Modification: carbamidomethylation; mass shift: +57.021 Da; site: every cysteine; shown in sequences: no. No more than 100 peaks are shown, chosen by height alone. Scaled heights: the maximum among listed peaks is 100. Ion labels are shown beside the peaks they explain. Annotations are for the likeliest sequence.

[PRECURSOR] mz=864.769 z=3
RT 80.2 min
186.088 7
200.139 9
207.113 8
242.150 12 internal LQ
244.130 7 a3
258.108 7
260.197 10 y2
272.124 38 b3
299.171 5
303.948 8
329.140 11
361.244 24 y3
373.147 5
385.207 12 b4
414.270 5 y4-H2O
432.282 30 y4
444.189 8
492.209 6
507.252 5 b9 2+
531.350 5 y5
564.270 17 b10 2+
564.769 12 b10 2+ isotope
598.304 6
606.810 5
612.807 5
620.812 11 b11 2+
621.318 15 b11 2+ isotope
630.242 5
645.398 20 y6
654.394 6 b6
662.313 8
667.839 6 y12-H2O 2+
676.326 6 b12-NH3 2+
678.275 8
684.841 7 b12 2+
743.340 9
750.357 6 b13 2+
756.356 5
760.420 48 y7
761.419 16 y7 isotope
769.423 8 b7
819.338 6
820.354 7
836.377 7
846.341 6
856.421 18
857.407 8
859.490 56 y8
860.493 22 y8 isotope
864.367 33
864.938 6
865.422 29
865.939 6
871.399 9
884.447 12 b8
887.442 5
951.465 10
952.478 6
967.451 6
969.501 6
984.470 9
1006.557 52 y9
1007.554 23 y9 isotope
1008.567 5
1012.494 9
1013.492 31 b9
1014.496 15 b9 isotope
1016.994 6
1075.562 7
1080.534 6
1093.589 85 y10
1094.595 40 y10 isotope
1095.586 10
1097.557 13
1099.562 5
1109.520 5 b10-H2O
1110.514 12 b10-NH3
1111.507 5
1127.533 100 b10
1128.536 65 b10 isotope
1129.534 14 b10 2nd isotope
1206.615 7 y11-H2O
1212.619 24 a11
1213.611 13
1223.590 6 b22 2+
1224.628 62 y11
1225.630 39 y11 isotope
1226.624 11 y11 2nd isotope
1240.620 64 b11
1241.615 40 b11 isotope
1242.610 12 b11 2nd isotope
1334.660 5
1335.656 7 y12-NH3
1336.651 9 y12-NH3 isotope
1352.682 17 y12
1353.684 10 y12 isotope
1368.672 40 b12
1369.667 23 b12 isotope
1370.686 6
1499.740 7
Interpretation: DGVLLRDDENLQMSFVDNVATLK (prob. 0.99)
Modified residues: none
Formula: C111H182N30O39S
Calculated monoisotopic mass: 2591.2901 Da
Intensity explained: 75%
Backbone bonds with an ion: 19 of 22
Protein's organism: Mus musculus
Neutral mass: 2591.285 Da

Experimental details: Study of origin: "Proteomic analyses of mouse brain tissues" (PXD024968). The sample comes from Mus musculus. Digestion was done with trypsin. Instrument = Q Exactive HF; fragmentation = HCD.